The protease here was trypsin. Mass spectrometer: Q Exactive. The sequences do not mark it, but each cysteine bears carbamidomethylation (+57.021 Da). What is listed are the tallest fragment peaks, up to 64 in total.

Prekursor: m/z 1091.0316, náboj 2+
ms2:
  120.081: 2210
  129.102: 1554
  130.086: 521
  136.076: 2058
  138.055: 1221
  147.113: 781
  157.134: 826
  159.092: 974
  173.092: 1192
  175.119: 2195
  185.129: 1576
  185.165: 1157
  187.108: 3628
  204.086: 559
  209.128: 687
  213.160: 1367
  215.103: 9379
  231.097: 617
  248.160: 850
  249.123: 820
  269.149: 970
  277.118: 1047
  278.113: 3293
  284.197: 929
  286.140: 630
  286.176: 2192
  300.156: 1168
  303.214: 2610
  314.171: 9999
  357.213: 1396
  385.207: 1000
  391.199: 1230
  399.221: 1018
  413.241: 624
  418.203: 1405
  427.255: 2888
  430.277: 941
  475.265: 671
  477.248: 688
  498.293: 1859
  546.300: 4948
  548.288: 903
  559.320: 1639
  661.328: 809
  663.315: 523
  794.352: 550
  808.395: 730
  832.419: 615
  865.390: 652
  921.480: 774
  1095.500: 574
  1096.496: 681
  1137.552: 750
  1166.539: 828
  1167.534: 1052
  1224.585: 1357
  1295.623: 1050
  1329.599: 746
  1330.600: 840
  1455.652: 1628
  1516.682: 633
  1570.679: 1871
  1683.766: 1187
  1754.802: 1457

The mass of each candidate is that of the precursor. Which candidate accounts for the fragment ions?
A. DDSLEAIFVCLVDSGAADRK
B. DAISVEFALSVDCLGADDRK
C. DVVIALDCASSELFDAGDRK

Choice C (DVVIALDCASSELFDAGDRK). Matches (b and y ions) = 2 for A, 4 for B and 18 for C.

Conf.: 99%
Annotated peaks:
120.081	immonium F
129.102	y1-H2O
130.086	y1-NH3
147.113	y1
157.134	int(IA-CO)
185.129	int(IA)
185.165	int(VI-CO)
187.108	a2
213.160	int(VI)
215.103	b2
284.197	int(VIA)
286.176	a3
300.156	int(ALD)
303.214	y2
314.171	b3
413.241	int(IALD)
427.255	b4
475.265	y4
498.293	b5
546.300	y5
661.328	y6
808.395	y7
921.480	y8
1137.552	y10
1224.585	y11
1295.623	y12
1455.652	y13
1570.679	y14
1683.766	y15
1754.802	y16